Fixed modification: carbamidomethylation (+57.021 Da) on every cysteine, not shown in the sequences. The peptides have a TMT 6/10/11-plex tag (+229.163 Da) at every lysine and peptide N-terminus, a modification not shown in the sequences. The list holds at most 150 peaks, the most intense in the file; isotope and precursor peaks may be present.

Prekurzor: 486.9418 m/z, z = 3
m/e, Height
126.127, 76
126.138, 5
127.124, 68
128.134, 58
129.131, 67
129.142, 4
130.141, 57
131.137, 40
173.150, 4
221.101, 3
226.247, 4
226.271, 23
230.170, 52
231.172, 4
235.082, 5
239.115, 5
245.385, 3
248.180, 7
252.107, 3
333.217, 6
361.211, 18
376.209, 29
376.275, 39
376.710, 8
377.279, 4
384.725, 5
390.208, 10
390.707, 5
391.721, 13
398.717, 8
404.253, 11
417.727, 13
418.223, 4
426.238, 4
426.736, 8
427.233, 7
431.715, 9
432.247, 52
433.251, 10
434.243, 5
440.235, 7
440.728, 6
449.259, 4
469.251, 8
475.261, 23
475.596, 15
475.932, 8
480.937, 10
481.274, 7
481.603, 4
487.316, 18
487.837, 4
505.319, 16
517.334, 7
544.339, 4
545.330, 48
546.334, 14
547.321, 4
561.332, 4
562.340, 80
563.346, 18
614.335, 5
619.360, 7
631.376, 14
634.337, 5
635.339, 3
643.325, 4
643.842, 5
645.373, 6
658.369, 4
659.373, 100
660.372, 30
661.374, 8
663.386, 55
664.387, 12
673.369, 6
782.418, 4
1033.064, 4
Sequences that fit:
1) MAINHTGEK [99%]
Formula: C57[13C]8H109N15[15N]2O18S
Monoisotopic mass: 1457.8066 Da
Bonds covered: 8 of 8
Taxon: Homo sapiens
Observed mass: 1457.804 Da
Residues whose order the peaks leave open: none
Interpreted peaks: 376.275 y1 +K; 505.319 y2 +E; 562.340 y3 +G; 663.386 y4 +T; 361.211 b1 +M; 432.247 b2 +A; 545.330 b3 +I; 659.373 b4 +N; 398.717 b5²⁺ +H; 645.373 y4-H2O; 391.721 y5-H2O²⁺; 390.208 b5-NH3²⁺; 440.235 b6-H2O²⁺; 440.728 b6-NH3²⁺; 333.217 a1; 404.253 a2; 517.334 a3; 631.376 a4; 480.937 p-H2O³⁺; 221.101 internal-HT-H2O; 239.115 internal-HT; 252.107 internal-NH; 230.170 tag ion; 126.127 reporter; 127.124 reporter; 128.134 reporter; 129.131 reporter; 129.142 reporter; 130.141 reporter; 131.137 reporter; 231.172 tag ion isotope; 377.279 y1 isotope; 390.707 b5-NH3²⁺ isotope; 433.251 b2 isotope; 481.274 p-H2O³⁺ isotope; 546.334 b3 isotope; 563.346 y3 isotope; 660.372 b4 isotope; 661.374 b4 2nd isotope; 664.387 y4 isotope

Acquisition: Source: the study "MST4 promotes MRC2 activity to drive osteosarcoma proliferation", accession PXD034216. Sample origin: Homo sapiens. Conditions of this sample: strain: SaOS-2; material: osteosarcoma cells; tmt mix: MST4 overexpression and empty vector control, three replicates each. Proteins were cut into peptides with trypsin. Spectra were acquired by HCD fragmentation; the instrument was Orbitrap Fusion.